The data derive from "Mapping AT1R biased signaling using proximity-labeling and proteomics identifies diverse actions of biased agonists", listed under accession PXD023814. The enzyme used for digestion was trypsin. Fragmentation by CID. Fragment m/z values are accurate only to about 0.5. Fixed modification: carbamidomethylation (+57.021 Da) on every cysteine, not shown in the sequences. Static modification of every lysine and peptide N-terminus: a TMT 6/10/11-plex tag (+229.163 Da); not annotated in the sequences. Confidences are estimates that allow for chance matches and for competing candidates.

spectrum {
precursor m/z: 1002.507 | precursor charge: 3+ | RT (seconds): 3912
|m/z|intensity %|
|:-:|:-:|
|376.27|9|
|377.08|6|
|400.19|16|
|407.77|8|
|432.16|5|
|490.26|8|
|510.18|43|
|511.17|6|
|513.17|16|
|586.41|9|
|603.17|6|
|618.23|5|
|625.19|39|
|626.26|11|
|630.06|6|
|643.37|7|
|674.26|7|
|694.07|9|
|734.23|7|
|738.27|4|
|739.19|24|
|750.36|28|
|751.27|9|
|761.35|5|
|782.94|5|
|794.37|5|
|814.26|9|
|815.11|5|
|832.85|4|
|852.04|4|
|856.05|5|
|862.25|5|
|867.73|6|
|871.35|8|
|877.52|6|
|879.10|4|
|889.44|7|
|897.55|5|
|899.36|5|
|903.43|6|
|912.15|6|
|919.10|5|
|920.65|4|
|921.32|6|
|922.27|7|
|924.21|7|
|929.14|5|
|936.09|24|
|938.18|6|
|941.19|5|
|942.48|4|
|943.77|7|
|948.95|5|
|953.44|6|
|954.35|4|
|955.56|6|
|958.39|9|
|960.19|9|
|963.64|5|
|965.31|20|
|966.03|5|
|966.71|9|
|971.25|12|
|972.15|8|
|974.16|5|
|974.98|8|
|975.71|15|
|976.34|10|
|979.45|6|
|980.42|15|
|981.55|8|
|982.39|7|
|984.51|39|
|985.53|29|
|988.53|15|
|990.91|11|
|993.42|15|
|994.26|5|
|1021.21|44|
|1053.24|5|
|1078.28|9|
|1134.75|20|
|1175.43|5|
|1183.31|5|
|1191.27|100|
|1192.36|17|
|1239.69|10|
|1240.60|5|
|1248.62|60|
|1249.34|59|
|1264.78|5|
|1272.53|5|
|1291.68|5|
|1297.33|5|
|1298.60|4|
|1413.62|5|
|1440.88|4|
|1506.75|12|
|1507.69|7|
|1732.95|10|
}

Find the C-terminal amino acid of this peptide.
Y = tyrosine.

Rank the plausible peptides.
REDAITQQNTIQNEAVNLLDPGSSY, 99%

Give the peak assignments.
510.18 y5, 511.17 y5 13C, 586.41 b8^2, 625.19 y6, 626.26 y6 13C, 694.07 b10^2, 738.27 y7, 750.36 b11^2, 814.26 b5 or b12^2, 871.35 b13^2, 897.55 b6-H2O, 936.09 b14^2, 965.31 y9, 971.25 b15^2, 1021.21 b16^2, 1078.28 b17^2, 1134.75 b18^2, 1191.27 b19^2, 1239.69 b20-H2O^2, 1248.62 b20^2, 1297.33 b21^2, 1506.75 y14, 1507.69 y14 13C

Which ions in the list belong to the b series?
b8, b10, b11, b13, b14, b15, b16, b17, b18, b19, b20 and b21.

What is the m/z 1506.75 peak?
m/z 1506.75 represents y14, namely the last 14 residues (QNEAVNLLDPGSSY), charge 1+.

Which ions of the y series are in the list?
y5, y6, y7, y9 and y14.